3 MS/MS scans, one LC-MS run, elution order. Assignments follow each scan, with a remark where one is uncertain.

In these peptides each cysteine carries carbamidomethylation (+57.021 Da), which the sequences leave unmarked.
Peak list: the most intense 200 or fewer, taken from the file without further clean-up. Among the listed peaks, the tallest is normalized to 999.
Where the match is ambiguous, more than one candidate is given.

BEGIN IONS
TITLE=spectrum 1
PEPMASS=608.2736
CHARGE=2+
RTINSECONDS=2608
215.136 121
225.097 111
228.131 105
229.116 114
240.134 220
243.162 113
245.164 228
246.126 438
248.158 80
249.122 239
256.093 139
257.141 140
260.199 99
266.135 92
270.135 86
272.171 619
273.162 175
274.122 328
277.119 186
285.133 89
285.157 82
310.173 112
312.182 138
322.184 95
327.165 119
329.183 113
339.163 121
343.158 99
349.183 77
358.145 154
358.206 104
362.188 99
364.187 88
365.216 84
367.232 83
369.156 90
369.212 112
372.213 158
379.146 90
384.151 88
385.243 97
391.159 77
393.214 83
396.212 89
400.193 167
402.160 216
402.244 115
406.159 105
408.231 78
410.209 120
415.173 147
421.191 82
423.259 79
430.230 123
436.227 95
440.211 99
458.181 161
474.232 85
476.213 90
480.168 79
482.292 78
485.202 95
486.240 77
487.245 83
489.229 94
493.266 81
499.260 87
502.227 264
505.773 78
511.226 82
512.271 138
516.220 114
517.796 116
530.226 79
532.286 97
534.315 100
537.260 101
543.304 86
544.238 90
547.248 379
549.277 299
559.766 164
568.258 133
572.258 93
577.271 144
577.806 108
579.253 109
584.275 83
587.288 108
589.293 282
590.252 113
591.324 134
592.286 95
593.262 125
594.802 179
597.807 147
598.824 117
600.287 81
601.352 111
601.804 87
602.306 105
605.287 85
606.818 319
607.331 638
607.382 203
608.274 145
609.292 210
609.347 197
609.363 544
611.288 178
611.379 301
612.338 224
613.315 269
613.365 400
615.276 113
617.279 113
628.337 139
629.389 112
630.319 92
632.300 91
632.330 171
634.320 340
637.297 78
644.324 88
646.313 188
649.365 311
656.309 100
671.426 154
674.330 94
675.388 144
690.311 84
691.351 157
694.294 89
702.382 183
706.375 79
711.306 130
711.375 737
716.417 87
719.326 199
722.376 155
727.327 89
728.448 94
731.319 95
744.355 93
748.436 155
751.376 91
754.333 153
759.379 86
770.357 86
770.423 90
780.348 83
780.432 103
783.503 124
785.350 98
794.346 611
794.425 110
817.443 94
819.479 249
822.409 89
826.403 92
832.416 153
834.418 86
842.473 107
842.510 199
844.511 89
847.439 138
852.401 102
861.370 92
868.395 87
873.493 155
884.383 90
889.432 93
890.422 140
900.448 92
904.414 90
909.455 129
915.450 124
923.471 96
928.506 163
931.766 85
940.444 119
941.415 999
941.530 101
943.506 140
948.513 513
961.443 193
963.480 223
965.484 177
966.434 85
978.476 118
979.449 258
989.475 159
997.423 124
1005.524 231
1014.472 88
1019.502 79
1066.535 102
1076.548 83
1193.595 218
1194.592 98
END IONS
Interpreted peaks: 358.206 y3 +NPK, 487.245 y4 +E, 634.320 y5 +F, 794.346 y6 +C, 941.415 y7 +F, 274.122 b2 +CL, 421.191 b3 +F, 246.126 a2
First choice: CLFCFENPK picked at isotope +1
Estimated probability: 0.25

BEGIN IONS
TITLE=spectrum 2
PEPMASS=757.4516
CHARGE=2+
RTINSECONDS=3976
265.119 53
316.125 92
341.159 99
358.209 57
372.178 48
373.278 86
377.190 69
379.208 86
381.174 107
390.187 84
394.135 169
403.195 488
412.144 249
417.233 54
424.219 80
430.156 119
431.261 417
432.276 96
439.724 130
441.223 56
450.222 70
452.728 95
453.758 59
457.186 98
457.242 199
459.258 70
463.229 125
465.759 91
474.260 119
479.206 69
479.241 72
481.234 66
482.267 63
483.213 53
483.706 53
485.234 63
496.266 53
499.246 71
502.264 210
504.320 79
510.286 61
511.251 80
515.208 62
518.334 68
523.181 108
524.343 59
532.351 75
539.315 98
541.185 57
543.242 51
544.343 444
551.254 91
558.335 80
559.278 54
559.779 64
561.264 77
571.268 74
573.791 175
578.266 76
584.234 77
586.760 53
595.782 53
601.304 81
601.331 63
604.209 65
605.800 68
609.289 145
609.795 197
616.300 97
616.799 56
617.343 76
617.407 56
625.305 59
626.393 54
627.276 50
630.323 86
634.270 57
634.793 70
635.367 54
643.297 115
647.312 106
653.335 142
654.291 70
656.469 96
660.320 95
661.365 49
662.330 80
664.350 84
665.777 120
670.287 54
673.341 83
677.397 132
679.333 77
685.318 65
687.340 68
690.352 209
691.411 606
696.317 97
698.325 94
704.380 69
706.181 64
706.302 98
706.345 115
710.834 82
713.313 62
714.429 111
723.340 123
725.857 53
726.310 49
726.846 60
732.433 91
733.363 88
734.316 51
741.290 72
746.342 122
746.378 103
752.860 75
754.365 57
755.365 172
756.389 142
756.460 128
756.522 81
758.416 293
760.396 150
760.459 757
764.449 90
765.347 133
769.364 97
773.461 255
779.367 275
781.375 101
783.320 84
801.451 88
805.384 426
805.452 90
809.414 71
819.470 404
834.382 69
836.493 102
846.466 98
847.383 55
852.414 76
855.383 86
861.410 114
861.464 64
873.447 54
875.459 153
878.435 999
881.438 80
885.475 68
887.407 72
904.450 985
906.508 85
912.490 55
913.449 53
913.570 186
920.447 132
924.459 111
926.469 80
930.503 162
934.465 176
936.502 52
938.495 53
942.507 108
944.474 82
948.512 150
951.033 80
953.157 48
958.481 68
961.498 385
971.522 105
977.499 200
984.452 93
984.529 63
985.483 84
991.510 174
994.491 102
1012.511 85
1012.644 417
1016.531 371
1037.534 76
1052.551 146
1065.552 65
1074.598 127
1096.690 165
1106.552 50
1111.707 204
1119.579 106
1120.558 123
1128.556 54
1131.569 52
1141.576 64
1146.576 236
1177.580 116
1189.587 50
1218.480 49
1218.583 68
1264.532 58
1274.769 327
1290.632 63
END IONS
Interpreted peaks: 656.469 y6, 913.570 y8 +QE, 1012.644 y9 +V, 1111.707 y10 +V, 1274.769 y11 +Y, 403.195 b3 +(+26.02)-VNY, 502.264 b4 +V, 601.331 b5 +V, 485.234 b4-NH3
First choice: (+26.02)-VNYVVQEAIIVIK
Estimated probability: 0.40

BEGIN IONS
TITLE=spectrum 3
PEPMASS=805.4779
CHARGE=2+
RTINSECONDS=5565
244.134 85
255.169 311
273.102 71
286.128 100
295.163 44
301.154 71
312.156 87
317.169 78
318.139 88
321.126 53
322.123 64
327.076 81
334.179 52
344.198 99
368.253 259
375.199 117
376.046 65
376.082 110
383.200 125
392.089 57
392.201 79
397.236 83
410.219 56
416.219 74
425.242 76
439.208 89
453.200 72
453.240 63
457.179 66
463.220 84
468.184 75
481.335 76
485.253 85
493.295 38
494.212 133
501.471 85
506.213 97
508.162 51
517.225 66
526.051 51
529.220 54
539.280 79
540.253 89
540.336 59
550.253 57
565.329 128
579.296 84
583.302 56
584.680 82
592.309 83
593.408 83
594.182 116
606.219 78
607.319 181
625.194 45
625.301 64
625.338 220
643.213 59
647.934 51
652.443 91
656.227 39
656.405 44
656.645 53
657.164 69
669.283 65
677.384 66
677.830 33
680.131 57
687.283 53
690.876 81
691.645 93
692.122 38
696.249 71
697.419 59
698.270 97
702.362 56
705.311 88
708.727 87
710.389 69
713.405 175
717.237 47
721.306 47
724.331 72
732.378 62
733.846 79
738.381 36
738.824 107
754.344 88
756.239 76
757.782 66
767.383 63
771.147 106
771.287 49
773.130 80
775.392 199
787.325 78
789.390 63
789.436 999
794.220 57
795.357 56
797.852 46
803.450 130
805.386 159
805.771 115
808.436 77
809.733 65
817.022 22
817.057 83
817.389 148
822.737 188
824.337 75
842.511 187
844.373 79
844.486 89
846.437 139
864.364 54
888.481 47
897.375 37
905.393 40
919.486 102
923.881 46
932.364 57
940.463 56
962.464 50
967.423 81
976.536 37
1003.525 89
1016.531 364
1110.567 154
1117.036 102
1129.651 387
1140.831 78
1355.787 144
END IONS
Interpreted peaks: 775.392 y7, 846.437 y8 +A, 1016.531 y10 +GL, 1355.787 y13 +LIL, 255.169 b2 +(+42.01)-LV, 368.253 b3 +L, 481.335 b4 +I
First choice: (+42.01)-LVLILGLADELAATR
Estimated probability: 0.35

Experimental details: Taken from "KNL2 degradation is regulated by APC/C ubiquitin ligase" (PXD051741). The sample comes from Arabidopsis thaliana. The study asks how the kinetochore protein KNL2 is degraded in Arabidopsis and tests the role of the APC/C ubiquitin ligase. Tagged KNL2 was affinity-purified from Arabidopsis suspension cells, and the co-purified proteins were identified by gel-based LC-MS/MS to find interaction partners, including ubiquitin-pathway proteins. Enzyme used for proteolysis: trypsin. MS/MS acquired on maXis.